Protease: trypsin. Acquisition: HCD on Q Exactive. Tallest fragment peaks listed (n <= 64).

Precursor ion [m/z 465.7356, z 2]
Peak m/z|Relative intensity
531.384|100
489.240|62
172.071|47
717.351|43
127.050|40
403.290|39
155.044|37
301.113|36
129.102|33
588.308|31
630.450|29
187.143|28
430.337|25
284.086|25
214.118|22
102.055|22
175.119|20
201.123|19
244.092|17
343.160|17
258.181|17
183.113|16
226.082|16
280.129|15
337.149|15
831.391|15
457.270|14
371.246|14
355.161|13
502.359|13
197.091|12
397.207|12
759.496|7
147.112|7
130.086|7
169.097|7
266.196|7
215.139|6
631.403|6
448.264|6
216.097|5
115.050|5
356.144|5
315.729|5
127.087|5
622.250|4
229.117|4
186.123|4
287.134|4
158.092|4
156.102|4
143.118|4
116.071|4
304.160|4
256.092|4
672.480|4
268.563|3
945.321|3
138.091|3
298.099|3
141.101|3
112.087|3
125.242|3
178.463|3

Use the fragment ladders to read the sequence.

The precursor at m/z 465.7356, charge 2+, has a neutral mass of 929.457 Da.

y series, read from the C-terminus, starting from water plus a proton (19.018):
y1 175.119: +156.101 = R
y2 304.160: +129.041 = E
y4 489.240: +185.080 = a gap that may be A + N, or G + Q (this step gives no order)
y5 588.308: +99.068 = V
y6 717.351: +129.043 = E
y7 831.391: +114.040 = N
The last y ion falls 99.07 short of MH+, which corresponds to V

Beginning at a proton (1.007), read the b ions from the N-terminus:
b2 214.118: +213.111 = a gap that may be G + R, or N + V (this step gives no order)
b3 343.160: +129.042 = E

Partial sequence: VNEV{185.080}ER.

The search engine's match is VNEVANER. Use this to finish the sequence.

185.080 = AN (calculated 185.080)
Its calculated mass is 929.457 Da, and the precursor gives 929.457.

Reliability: 99%
Fragment assignments: 489.24 is y4; 717.35 is y6; 588.31 is y5; 214.12 is b2; 102.06 is immonium E; 175.12 is y1; 343.16 is b3; 831.39 is y7; 197.09 is b2-NH3; 186.12 is a2; 287.13 is y2-NH3; 158.09 is y1-NH3; 304.16 is y2; 112.09 is immonium R-NH3